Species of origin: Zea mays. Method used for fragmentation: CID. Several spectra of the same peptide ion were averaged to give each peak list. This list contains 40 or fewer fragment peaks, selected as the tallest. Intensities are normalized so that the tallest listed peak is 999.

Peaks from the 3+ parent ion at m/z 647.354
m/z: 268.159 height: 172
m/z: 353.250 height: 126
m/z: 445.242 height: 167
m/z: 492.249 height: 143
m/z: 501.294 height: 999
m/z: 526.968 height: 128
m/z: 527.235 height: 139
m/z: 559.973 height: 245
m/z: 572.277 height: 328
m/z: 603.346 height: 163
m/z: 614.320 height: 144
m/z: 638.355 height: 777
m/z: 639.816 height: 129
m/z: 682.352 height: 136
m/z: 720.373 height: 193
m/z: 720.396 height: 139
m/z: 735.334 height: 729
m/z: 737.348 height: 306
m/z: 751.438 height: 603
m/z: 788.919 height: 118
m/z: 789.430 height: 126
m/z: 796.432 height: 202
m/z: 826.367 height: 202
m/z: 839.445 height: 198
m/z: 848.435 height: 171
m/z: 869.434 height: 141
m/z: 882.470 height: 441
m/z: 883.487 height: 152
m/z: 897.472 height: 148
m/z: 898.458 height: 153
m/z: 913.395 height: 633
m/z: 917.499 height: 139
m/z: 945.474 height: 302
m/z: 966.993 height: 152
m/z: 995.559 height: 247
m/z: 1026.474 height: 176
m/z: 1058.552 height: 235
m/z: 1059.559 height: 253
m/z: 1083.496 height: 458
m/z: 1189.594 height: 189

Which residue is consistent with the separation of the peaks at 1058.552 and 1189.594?
Difference 131.042, in line with methionine (M) (residue mass 131.040).

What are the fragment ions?
501.294 = y5+ | 638.355 = y6+ | 735.334 = b6+ | 751.438 = y7+ | 882.470 = y8+ | 572.277 = b5+ | 945.474 = b8+ | 1059.559 = b9+ 13C | 995.559 = y9+ | 559.973 = y15+++ | 1058.552 = b9+ | 839.445 = y15++ | 720.373 = b12++ | 1189.594 = b10+ | 445.242 = internal AYPL | 603.346 = y11++ | 883.487 = y8+ 13C | 897.472 = b16++ | 614.320 = y16+++ | 720.396 = y13++ | 789.430 = y14++ 13C | 788.919 = y14++

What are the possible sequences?
VYTHAYPLLMLHPTGVK
Assignment confidence: 0.99